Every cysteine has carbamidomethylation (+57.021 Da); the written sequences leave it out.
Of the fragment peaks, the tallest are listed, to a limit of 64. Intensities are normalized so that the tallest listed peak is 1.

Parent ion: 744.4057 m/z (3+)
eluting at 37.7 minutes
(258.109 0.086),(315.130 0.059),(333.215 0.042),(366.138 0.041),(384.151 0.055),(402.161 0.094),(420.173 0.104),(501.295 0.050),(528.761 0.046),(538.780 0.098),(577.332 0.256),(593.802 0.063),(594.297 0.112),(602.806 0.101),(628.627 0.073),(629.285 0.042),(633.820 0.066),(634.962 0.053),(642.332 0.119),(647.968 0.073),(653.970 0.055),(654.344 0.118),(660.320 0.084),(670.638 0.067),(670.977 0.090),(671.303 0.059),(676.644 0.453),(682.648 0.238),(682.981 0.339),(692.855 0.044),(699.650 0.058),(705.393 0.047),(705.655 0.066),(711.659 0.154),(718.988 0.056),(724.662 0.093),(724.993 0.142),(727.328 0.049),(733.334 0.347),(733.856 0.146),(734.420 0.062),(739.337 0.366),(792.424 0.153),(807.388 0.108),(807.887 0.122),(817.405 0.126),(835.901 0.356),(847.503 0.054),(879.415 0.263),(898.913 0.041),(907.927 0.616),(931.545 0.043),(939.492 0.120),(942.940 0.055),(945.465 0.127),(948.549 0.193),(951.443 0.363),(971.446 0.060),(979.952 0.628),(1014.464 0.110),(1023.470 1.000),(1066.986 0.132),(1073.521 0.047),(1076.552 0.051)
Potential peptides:
* AVLLEHAITPIQQYSYTVGK, 90%
Modifications: none
Formula: C103H163N25O30
Monoisotopic mass: 2230.1998 Da
Precursor error: -2.0 ppm
Cleavages seen: 8 of 19
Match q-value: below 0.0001
Observed mass: 2230.195 Da
What each peak is:
(258.109 0.086) [?],(315.130 0.059) [?],(333.215 0.042) [?],(366.138 0.041) [?],(384.151 0.055) [?],(402.161 0.094) [?],(420.173 0.104) [?],(501.295 0.050) [?],(528.761 0.046) [?],(538.780 0.098) [?],(577.332 0.256) [?],(593.802 0.063) [y10 2+],(594.297 0.112) [?],(602.806 0.101) [?],(628.627 0.073) [?],(629.285 0.042) [?],(633.820 0.066) [y11-NH3 2+],(634.962 0.053) [?],(642.332 0.119) [y11 2+],(647.968 0.073) [?],(653.970 0.055) [?],(654.344 0.118) [y6],(660.320 0.084) [?],(670.638 0.067) [?],(670.977 0.090) [?],(671.303 0.059) [?],(676.644 0.453) [?],(682.648 0.238) [?],(682.981 0.339) [?],(692.855 0.044) [y12 2+],(699.650 0.058) [?],(705.393 0.047) [?],(705.655 0.066) [?],(711.659 0.154) [?],(718.988 0.056) [?],(724.662 0.093) [?],(724.993 0.142) [?],(727.328 0.049) [?],(733.334 0.347) [?],(733.856 0.146) [?],(734.420 0.062) [b7],(739.337 0.366) [?],(792.424 0.153) [?],(807.388 0.108) [?],(807.887 0.122) [?],(817.405 0.126) [y7],(835.901 0.356) [?],(847.503 0.054) [b8],(879.415 0.263) [?],(898.913 0.041) [?],(907.927 0.616) [?],(931.545 0.043) [?],(939.492 0.120) [?],(942.940 0.055) [?],(945.465 0.127) [y8],(948.549 0.193) [b9],(951.443 0.363) [?],(971.446 0.060) [?],(979.952 0.628) [?],(1014.464 0.110) [?],(1023.470 1.000) [?],(1066.986 0.132) [?],(1073.521 0.047) [y9],(1076.552 0.051) [?]
Looks chimeric with: TSSGSGSGFFDQHFSQPFSVK (3+), giving y3 333.215, b5 420.173, y5 577.332, y6 705.393, y7 792.424, y8 939.492, y9 1076.552

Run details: Derived from Flavobacterium sp. F52. Sample details: strain: DSM2064 (UW101); material: whole cells; medium: minimal A medium with xyloglucan. Enzymatic digestion was performed using trypsin. MS used: Orbitrap Fusion.